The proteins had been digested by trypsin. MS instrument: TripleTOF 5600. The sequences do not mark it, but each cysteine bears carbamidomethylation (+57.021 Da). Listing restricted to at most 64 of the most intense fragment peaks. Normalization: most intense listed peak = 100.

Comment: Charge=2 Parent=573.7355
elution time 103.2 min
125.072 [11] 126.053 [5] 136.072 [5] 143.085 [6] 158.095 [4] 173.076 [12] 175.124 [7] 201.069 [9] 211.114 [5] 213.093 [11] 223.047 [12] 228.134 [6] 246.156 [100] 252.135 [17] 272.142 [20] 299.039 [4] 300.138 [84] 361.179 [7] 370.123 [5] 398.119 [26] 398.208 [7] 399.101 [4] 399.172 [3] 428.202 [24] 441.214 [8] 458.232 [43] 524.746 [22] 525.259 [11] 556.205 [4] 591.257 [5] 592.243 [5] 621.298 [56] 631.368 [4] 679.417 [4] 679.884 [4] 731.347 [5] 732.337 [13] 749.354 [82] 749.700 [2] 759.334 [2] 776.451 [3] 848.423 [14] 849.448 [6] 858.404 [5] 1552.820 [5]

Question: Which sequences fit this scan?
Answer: S[Phospho]MVQYPDAR - 0.99

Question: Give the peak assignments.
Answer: {"158.095": "y1-17", "201.069": "b2-98", "228.134": "internal VQ", "246.156": "y2", "300.138": "b3-98", "361.179": "y3", "370.123": "a3", "398.119": "b3", "428.202": "b4-98", "441.214": "y4-17", "458.232": "y4", "524.746": "prec-98^2+", "591.257": "b5-98", "621.298": "y5", "731.347": "y6-18", "732.337": "y6-17", "749.354": "y6", "848.423": "y7"}

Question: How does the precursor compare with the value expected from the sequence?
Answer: The theoretical m/z is 573.7361, which gives an error of -1.1 ppm.

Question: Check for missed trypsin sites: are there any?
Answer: No site was missed.